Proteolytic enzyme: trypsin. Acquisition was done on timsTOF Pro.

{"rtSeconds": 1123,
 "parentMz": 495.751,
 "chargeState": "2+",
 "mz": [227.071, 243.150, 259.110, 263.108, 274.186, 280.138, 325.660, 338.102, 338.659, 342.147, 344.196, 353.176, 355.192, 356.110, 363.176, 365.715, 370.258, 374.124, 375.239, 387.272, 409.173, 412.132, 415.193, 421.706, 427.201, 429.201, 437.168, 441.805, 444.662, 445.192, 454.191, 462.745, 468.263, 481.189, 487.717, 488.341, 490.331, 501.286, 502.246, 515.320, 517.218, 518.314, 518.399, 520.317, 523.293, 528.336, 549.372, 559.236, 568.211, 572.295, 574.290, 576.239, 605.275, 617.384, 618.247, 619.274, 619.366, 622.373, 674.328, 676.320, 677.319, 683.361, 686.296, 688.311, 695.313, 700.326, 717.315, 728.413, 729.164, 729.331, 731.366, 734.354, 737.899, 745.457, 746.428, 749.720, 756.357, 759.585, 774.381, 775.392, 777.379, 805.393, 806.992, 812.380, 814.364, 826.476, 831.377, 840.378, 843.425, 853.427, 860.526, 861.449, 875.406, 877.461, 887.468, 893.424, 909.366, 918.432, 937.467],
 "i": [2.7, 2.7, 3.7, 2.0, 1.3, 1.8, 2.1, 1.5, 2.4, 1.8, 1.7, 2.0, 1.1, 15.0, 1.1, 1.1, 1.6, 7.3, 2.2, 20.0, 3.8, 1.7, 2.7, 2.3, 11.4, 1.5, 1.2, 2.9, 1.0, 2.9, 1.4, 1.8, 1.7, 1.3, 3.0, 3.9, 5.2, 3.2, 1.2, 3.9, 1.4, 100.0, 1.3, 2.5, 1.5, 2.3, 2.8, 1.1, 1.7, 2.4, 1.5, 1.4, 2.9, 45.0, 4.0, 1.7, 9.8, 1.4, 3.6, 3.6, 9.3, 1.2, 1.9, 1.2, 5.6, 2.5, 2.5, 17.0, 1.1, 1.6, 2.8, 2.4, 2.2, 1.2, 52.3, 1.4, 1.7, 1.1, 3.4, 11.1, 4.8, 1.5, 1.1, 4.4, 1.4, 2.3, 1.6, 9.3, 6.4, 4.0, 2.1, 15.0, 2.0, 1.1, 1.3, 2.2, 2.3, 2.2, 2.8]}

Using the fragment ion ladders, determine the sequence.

Precursor record: m/z 495.751 | charge 2+ | neutral mass 989.487 Da.

y fragments, read from the C-terminus, starting with one water and one proton (19.018):
y2 274.186: +255.168 = a gap (could be R + V, in either order)
y3 387.272: +113.086 = L/I
y4 518.314: +131.042 = M
y5 617.384: +99.070 = V
y6 746.428: +129.044 = E
y7 861.449: +115.021 = D
Last y ion to whole peptide (MH+): 129.05 = E

The b series is read from the N-terminus and starts from a proton (1.007):
b? 374.124: +373.117 = an open gap
b? 717.315: +343.191 = an open gap
Delta (MH+ - H2O - last b): 255.17 = a gap (could be R + V, in either order)

From these steps alone: EDEVML{255.168}. Read L as L or I.

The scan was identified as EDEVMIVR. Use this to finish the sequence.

255.168: VR, 255.170 by calculation
Whole peptide: calculated 989.485 Da, measured 989.487.

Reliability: very high, 99%
Identified fragments: 274.19 y2, 387.27 y3, 518.31 y4, 617.38 y5, 746.43 y6, 861.45 y7, 374.12 b3, 717.32 b6, 501.29 y4-17, 728.41 y6-18, 356.11 b3-18